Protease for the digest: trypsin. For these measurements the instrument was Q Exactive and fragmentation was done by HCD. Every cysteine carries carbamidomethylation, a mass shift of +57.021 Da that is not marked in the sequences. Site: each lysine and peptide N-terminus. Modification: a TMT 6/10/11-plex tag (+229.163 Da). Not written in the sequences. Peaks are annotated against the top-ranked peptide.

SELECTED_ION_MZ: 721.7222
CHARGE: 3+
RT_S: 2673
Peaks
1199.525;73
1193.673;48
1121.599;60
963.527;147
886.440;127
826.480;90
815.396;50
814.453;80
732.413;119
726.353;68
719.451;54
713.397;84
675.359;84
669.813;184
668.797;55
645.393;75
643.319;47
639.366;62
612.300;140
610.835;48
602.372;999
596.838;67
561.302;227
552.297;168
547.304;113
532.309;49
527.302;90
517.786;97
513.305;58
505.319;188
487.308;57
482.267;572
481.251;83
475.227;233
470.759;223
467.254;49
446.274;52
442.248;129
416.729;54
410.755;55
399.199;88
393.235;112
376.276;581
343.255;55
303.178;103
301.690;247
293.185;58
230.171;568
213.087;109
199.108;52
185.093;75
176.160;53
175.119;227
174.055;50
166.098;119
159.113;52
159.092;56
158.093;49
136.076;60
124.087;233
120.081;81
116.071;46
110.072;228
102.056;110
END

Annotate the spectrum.
376.276 y1 +K
505.319 y2 +E
602.372 y3 +P
301.690 y3(2+)
814.453 y5 +PD
963.527 b5
482.267 b5(2+)
517.786 b6(2+) +A
1121.599 b7 +S
561.302 b7(2+)
610.835 b8(2+) +V
675.359 b9(2+) +E
487.308 y2-18
532.309 b2-17
645.393 b3-17
552.297 b7-18(2+)
185.093 int(PD-28)
213.087 int(PD)
102.056 E immonium
136.076 Y immonium
159.092 W immonium
230.171 intact tag

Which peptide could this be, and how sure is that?
RYLWDASVEPDPEK (confident, 98%)

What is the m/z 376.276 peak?
What appears at m/z 376.276 is y1, namely the last residue (K), charge 1+.

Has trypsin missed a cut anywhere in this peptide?
1, on the C-terminal side of R1.

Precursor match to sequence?
A theoretical m/z of 721.7211 puts the error at +1.6 ppm.